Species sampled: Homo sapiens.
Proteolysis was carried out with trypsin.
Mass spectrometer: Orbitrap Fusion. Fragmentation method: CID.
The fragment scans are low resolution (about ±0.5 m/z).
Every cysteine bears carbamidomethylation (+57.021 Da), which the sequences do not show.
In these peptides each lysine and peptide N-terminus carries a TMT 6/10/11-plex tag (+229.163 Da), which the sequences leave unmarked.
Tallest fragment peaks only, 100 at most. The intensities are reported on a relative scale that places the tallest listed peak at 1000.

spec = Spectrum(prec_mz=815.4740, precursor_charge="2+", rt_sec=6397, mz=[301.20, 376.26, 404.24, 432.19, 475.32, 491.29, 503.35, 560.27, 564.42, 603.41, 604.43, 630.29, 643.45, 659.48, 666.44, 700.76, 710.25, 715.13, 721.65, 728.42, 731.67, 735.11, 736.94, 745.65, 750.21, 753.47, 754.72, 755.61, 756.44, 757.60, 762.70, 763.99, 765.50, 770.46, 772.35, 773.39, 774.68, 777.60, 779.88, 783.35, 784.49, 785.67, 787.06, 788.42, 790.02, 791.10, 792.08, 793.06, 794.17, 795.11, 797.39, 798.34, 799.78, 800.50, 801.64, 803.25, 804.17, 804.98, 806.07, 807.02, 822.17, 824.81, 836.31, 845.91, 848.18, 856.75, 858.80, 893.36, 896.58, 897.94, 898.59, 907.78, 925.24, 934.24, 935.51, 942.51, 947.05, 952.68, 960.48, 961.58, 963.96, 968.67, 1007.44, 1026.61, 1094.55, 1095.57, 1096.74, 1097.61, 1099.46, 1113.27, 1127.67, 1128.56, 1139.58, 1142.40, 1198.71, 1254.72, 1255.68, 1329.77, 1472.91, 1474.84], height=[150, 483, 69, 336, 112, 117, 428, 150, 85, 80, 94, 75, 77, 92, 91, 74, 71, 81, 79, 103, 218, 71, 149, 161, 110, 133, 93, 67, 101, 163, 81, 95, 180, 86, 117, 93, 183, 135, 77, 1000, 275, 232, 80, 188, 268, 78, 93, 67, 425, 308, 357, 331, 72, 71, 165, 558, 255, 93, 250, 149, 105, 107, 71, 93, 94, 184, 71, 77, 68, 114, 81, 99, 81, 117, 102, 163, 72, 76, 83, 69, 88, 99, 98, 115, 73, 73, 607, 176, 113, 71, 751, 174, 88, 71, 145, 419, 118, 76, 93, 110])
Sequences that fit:
- AMAPQQGLLDK, 99%
PTMs: only the fixed ones; Chemical formula: C66[13C]8H126N16[15N]2O20S; Calculated monoisotopic mass: 1628.9326 Da; Error: +0.5 ppm; Explained intensity: 26%; Backbone bonds with an ion: 8 of 10; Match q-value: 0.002; Species: Homo sapiens; Measured neutral mass: 1628.933 Da; Order not shown by the fragments: P4-Q5, G7-L8
Labelled peaks: 301.20 = b1, 376.26 = y1, 404.24 = a2, 432.19 = b2, 475.32 = a3, 491.29 = y2, 503.35 = b3, 564.42 = y8(2+), 604.43 = y3, 710.25 = b5-18, 728.42 = b5, 774.68 = y5, 896.58 = b7-17, 1026.61 = b8, 1127.67 = y8, 1128.56 = y8 M+1, 1139.58 = b9, 1198.71 = y9, 1254.72 = b10, 1255.68 = b10 M+1, 1329.77 = y10